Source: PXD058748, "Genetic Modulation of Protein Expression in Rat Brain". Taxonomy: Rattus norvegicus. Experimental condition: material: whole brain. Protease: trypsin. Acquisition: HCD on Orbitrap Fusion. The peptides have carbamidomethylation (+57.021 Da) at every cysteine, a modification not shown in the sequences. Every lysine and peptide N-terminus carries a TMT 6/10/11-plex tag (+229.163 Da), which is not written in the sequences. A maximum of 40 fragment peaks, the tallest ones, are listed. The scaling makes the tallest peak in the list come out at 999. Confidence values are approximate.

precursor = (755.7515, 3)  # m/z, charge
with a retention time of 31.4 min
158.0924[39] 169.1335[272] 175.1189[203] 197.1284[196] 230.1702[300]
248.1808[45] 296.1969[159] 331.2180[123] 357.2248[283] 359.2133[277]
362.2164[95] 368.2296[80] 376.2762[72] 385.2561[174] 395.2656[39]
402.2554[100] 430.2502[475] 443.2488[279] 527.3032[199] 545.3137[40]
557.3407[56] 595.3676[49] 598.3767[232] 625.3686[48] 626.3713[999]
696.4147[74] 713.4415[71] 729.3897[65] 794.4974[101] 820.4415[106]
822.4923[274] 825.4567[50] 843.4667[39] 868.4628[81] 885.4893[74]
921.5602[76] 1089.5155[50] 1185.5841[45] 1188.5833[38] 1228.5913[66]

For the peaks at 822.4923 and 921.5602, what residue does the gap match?
Peak-to-peak difference 99.0679; matches valine (V), residue mass 99.0684.

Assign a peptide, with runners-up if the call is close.
EAPVPVVVSSADGDTARPLR
P(correct): 0.99

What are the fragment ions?
158.0924 -> y1-NH3 | 169.1335 -> internal PV-CO | 175.1189 -> y1 | 197.1284 -> internal PV | 230.1702 -> cleaved tag | 296.1969 -> internal VPV | 331.2180 -> a1 | 357.2248 -> y6++ | 359.2133 -> b1 | 368.2296 -> y3-NH3 | 385.2561 -> y3 | 395.2656 -> internal VPVV | 402.2554 -> a2 | 430.2502 -> b2 | 443.2488 -> y8++ | 527.3032 -> b3 | 595.3676 -> y5-NH3 | 598.3767 -> a4 | 626.3713 -> b4 | 696.4147 -> y6-NH3 | 713.4415 -> y6 | 794.4974 -> a6 | 820.4415 -> y16++ | 822.4923 -> b6 | 868.4628 -> y8-NH3 | 885.4893 -> y8 | 921.5602 -> b7 | 1228.5913 -> y12-NH3

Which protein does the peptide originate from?
non-specific serine/threonine protein kinase (Lmtk3, F1LSB5), residues 1298 to 1317 (not unique: other genes encoding it, 1).

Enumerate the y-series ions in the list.
y1, y3, y6, y8 and y16.